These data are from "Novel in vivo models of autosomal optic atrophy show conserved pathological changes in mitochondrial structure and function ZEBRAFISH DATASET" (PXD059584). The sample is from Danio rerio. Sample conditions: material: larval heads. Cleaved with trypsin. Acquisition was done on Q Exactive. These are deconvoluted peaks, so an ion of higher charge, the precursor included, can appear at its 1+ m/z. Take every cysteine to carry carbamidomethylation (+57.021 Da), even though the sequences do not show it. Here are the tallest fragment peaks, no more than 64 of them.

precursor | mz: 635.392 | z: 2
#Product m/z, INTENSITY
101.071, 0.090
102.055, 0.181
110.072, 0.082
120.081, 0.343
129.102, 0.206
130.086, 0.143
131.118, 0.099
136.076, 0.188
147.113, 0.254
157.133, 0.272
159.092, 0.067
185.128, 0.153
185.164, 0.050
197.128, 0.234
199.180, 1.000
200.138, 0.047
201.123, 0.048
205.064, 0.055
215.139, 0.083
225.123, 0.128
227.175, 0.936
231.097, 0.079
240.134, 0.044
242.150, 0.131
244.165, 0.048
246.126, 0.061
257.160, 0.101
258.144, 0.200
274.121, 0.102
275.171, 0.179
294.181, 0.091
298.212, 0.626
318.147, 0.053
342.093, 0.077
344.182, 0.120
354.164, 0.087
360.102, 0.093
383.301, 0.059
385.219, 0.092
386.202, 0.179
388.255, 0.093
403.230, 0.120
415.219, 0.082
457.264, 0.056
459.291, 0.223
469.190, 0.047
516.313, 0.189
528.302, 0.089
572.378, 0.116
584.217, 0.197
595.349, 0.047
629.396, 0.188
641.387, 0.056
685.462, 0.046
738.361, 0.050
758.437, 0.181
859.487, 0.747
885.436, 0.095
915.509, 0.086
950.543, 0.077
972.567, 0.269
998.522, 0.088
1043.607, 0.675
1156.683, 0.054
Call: LLAITELLQQK [99%]
Modifications: none
Elemental formula: C58H104N14O17
Theoretical neutral mass: 1268.7704 Da
Bonds covered: 10 of 10
Protein: Ras GTPase-activating protein 1 (rasa1a, F1R3X3)
Neutral mass: 1268.769 Da
Order not shown by the fragments: none
Fragment annotation:
* 147.113 = y1+
* 275.171 = y2+
* 403.230 = y3+
* 516.313 = y4+
* 629.396 = y5+
* 758.437 = y6+
* 859.487 = y7+
* 972.567 = y8+
* 1043.607 = y9+
* 1156.683 = y10+
* 227.175 = b2+
* 298.212 = b3+
* 641.387 = b6+
* 129.102 = y1-H2O+
* 130.086 = y1-NH3+
* 257.160 = y2-H2O+
* 258.144 = y2-NH3+
* 385.219 = y3-H2O+
* 386.202 = y3-NH3+
* 199.180 = a2+
* 157.133 = LA-CO internal
* 185.128 = LA internal
* 197.128 = IT-H2O internal
* 215.139 = IT internal
* 231.097 = TE internal
* 242.150 = LQ internal
* 344.182 = ITE internal
* 415.219 = AITE internal
* 457.264 = ITEL internal
* 101.071 = imm(Q)
* 102.055 = imm(E)